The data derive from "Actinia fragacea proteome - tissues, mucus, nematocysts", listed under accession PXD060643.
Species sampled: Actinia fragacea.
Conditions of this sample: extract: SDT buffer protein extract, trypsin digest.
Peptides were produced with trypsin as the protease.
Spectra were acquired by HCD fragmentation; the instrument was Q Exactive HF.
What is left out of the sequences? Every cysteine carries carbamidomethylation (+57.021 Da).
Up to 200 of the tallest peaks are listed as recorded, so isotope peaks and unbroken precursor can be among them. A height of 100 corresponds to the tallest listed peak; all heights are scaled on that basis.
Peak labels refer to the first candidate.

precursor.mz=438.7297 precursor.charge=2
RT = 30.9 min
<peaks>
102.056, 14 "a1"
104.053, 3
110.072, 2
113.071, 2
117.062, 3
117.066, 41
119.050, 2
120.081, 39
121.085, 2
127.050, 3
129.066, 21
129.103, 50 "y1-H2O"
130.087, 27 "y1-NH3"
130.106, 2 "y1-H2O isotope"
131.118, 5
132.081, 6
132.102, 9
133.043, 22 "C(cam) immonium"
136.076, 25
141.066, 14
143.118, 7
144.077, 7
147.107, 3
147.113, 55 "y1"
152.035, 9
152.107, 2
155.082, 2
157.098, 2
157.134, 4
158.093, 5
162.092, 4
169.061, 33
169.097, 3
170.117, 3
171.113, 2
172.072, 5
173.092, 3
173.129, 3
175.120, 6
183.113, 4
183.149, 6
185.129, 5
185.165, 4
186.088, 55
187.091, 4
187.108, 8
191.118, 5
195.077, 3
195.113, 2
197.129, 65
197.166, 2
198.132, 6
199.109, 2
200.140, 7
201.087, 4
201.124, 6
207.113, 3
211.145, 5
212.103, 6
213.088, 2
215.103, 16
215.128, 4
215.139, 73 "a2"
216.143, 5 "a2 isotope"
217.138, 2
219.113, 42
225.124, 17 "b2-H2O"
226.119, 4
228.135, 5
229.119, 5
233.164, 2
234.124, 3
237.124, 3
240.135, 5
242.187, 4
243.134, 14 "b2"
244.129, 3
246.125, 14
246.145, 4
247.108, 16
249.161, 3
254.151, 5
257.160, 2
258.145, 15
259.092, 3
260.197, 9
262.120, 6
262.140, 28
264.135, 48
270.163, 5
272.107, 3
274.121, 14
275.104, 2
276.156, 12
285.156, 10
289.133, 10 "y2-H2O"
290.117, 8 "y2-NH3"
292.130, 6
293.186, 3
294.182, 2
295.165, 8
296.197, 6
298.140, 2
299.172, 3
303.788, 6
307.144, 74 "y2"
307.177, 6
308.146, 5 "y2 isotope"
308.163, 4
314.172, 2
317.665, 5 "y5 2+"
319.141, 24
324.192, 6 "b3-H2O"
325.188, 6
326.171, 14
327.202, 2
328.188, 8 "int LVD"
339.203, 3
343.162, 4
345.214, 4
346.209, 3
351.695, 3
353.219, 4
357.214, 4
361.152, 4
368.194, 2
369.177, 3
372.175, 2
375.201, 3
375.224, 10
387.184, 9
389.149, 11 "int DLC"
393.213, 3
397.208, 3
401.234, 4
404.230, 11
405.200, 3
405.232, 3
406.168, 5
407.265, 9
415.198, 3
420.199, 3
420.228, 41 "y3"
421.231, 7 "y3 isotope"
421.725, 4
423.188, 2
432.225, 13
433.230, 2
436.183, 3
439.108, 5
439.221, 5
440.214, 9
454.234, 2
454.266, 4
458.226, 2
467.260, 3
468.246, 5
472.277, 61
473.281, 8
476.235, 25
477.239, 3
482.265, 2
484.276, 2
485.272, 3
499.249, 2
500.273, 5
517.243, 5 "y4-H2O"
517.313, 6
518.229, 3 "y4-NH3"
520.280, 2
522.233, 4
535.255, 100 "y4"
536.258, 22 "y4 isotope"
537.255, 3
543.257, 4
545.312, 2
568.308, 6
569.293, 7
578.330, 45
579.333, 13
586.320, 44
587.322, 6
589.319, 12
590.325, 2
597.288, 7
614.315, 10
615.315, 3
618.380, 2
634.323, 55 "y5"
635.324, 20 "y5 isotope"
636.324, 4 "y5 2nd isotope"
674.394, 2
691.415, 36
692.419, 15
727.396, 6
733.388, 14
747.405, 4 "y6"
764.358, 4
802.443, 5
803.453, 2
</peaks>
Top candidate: ELVDLCK
Match probability: 99%
Lower-ranked matches: nothing close
Modifications: only the fixed ones | Intensity explained: 32% | Protein: Arsenite methyltransferase (LOC116304912, A0A6P8IX11) | Residues: 222-228 | Order not shown by the fragments: none